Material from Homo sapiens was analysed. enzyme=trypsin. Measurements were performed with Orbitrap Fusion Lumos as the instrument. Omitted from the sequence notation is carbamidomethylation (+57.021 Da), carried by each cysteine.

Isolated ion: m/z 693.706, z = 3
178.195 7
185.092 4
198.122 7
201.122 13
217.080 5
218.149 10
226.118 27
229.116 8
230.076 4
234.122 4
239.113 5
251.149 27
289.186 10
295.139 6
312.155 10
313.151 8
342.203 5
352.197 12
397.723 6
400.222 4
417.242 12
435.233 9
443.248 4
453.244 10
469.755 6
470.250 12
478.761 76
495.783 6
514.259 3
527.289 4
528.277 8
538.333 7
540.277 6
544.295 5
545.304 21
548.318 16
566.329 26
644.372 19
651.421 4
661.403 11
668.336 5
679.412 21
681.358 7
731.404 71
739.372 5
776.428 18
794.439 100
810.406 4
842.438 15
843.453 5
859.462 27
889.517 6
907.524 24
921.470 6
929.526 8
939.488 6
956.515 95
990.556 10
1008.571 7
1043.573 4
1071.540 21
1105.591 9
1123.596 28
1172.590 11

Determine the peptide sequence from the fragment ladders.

With a charge of 3+, the precursor at m/z 693.706 amounts to 2078.096 Da as a neutral molecule.

Reading the y ions from the C-terminus, with water plus a proton (19.018) as the start:
y2 218.149: +199.131 = a gap that may be A + K (this step gives no order)
y3 289.186: +71.037 = A
y4 417.242: +128.056 = Q
y5 545.304: +128.062 = Q
y6 644.372: +99.068 = V
y7 731.404: +87.032 = S
y8 859.462: +128.058 = Q
y9 956.515: +97.053 = P
y10 1071.540: +115.025 = D
y11 1172.590: +101.050 = T
What remains between the final y ion and the whole peptide (MH+)? 906.51 = a gap of unknown composition

b ladder (N-terminus first), start = proton (1.007):
b2 251.149: +250.142 = a gap that may be H + L/I (this step gives no order)
b3 352.197: +101.048 = T
b4 453.244: +101.047 = T
b5 566.329: +113.085 = L/I
b6 679.412: +113.083 = L/I
b7 794.439: +115.027 = D
b8 907.524: +113.085 = L/I
b9 1008.571: +101.047 = T
b10 1123.596: +115.025 = D

Combined: {250.142}TTLLDLTDPQSVQQA{199.131}. These steps give only the mass of each gap. I and L are not distinguished.

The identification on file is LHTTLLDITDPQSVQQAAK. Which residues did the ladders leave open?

LH weighs 250.143, for the gap of 250.142.
AK weighs 199.132, for the gap of 199.131.
The whole peptide comes to 2078.101 Da, against 2078.096 measured.

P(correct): 99%
Labelled peaks: 198.122 [int PQ-CO]; 201.122 [y2-NH3]; 217.080 [int TD]; 218.149 [y2]; 226.118 [int PQ]; 229.116 [int LD]; 239.113 [int HT]; 251.149 [b2]; 289.186 [y3]; 295.139 [int PQS-H2O]; 313.151 [int PQS]; 342.203 [int LLD]; 352.197 [b3]; 397.723 [b7^2]; 400.222 [y4-NH3]; 417.242 [y4]; 435.233 [b4-H2O]; 443.248 [int TLLD]; 453.244 [b4]; 469.755 [y9-H2O^2]; 470.250 [y9-NH3^2]; 478.761 [y9^2]; 495.783 [b9-H2O^2]; 528.277 [y5-NH3]; 538.333 [a5]; 540.277 [int PQSVQ]; 545.304 [y5]; 548.318 [b5-H2O]; 566.329 [b5]; 644.372 [y6]; 651.421 [a6]; 661.403 [b6-H2O]; 668.336 [int PQSVQQ]; 679.412 [b6]; 731.404 [y7]; 776.428 [b7-H2O]; 794.439 [b7]; 842.438 [y8-NH3]; 859.462 [y8]; 889.517 [b8-H2O]; 907.524 [b8]; 939.488 [y9-NH3]; 956.515 [y9]; 990.556 [b9-H2O]; 1008.571 [b9]; 1071.540 [y10]; 1105.591 [b10-H2O]; 1123.596 [b10]; 1172.590 [y11]